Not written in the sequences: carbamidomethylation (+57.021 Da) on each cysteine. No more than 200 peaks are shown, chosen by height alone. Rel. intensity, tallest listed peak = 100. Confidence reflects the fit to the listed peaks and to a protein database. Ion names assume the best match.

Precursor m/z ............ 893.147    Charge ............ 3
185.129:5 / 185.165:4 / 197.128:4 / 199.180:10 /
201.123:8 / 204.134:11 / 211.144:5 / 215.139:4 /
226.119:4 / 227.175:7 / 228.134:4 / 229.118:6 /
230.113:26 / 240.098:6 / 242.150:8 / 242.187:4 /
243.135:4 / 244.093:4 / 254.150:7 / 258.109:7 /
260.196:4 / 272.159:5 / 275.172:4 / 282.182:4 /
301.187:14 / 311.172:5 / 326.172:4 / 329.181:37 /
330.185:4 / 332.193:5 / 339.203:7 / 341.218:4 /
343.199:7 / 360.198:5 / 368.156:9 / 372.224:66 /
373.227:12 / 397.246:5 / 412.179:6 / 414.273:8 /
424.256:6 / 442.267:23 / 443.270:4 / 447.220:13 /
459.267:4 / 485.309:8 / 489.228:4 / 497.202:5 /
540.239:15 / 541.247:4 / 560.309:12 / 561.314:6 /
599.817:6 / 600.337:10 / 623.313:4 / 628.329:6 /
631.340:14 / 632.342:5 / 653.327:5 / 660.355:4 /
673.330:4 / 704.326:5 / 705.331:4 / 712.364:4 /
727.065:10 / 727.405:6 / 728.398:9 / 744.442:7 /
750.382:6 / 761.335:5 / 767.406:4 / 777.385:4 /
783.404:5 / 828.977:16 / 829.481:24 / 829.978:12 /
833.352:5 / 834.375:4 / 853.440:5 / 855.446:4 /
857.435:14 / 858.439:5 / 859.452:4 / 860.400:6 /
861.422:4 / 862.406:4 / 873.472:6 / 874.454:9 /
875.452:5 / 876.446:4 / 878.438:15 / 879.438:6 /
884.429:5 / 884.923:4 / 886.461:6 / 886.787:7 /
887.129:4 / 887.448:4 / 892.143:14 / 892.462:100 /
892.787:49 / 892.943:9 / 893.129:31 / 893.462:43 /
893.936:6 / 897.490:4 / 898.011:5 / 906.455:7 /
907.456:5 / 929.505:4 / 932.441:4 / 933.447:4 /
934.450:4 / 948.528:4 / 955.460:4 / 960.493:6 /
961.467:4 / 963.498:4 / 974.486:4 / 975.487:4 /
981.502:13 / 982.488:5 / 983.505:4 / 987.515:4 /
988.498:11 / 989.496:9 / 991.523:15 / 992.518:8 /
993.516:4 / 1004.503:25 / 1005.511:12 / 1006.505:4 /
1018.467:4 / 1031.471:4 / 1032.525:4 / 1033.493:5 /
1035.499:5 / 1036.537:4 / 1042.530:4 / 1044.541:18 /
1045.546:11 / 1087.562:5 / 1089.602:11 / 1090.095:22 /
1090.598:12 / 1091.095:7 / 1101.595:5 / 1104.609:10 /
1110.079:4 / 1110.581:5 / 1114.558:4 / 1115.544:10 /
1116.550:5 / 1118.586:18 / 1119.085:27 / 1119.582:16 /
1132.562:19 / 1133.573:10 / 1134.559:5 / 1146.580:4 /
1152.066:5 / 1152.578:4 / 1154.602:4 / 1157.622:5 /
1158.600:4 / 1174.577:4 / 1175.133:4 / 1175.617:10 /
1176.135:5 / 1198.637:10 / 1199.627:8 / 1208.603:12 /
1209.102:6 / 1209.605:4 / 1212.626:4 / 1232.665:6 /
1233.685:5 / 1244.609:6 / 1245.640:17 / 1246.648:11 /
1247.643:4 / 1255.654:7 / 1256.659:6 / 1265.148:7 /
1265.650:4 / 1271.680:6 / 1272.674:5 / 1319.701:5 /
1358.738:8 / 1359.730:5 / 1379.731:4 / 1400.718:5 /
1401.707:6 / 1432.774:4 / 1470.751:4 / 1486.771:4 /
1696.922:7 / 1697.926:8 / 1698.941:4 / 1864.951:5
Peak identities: 372.22 (y4), 329.18 (b4), 1119.09 (y20++ iso1), 230.11 (b3), 1004.50 (y9), 442.27 (b5), 1132.56 (y10), 1118.59 (y20++), 1245.64 (y11), 1119.58 (y20++ iso2), 540.24 (internal PEGQQ), 857.44 (y8), 301.19 (a4), 981.50 (b10), 1005.51 (y9 iso1), 373.23 (y4 iso1), 1246.65 (y11 iso1), 204.13 (y2), 600.34 (y6), 1133.57 (y10 iso1), 1115.54 (y10-NH3), 728.40 (y7), 414.27 (a5), 242.15 (internal AAV), 1358.74 (y12), 485.31 (y5), 1697.93 (y15 iso1), 1696.92 (y15), 339.20 (internal QPL), 424.26 (b5-H2O), 412.18 (internal PEGQ), 1110.58 (y20-NH3++ iso1), 1116.55 (y10-NH3 iso1), 311.17 (b4-H2O), 1359.73 (y12 iso1), 858.44 (y8 iso1), 1319.70 (b13), 853.44 (b9), 330.19 (b4 iso1), 1110.08 (y20-NH3++), 326.17 (internal DLP), 541.25 (internal PEGQQ iso1), 1432.77 (b14), 226.12 (internal PAG), 1175.13 (y21++), 1114.56 (y10-H2O), 963.50 (b10-H2O), 443.27 (b5 iso1), 1486.77 (y13), 1698.94 (y15 iso2), 1247.64 (y11 iso2), 282.18 (internal LPA), 275.17 (y3), 1006.51 (y9 iso2)
Best candidate: SAAVLPEGQQPLQLLQFEQDLPAGK
ID confidence: 99%
PTMs: none | Formula: C120H193N31O38 | Explained intensity: 34% | Bonds covered: 17 of 24 | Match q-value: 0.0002

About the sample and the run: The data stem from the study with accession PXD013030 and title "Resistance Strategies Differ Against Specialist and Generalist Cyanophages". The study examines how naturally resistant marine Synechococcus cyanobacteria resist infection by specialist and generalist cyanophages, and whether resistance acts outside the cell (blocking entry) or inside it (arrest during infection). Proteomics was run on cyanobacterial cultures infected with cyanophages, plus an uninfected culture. Conditions of this sample: organism: Synechococcus; treatment: uninfected. Digestion protease: trypsin. Which instrument and fragmentation? Q Exactive and HCD.